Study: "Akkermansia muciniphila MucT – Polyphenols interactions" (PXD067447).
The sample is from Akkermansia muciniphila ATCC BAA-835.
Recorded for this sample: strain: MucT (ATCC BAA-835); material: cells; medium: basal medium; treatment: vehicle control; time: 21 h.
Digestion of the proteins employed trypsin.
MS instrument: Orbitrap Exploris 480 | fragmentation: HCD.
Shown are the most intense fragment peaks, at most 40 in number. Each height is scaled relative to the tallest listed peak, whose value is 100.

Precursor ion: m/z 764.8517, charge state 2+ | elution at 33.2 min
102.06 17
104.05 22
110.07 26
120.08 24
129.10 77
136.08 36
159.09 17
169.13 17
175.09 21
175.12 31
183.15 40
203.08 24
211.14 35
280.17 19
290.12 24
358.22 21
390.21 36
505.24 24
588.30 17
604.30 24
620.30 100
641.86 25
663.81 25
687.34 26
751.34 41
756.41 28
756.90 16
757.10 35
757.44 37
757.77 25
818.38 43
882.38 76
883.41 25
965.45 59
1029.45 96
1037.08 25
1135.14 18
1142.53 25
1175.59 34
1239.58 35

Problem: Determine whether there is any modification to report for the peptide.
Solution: Yes, as follows: oxidation on M8.

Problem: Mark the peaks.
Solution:
immonium M 104.05
immonium F 120.08
a2 175.09
y1 175.12
int(PL-CO) 183.15
b2 203.08
int(PL) 211.14
b3 290.12
y4 390.21
y5 505.24
y11-CH4SO^2 588.30
y6 604.30
y11^2 620.30
y12^2 663.81
y7-CH4SO 687.34
y7 751.34
y8-CH4SO 818.38
y8 882.38
y9-CH4SO 965.45
y9 1029.45
y10 1142.53
y11-CH4SO 1175.59
y11 1239.58

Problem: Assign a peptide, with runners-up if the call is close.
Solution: MASPLFMM(+15.99)VDSGAR
Certainty: 0.98

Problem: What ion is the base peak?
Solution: m/z 620.30 is identified as y11^2, representing the last 11 residues (PLFMMVDSGAR), charge 2+.

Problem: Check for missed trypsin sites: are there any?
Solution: No missed cleavages.

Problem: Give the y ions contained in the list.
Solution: y1, y4, y5, y6, y7, y8, y9, y10, y11 and y12.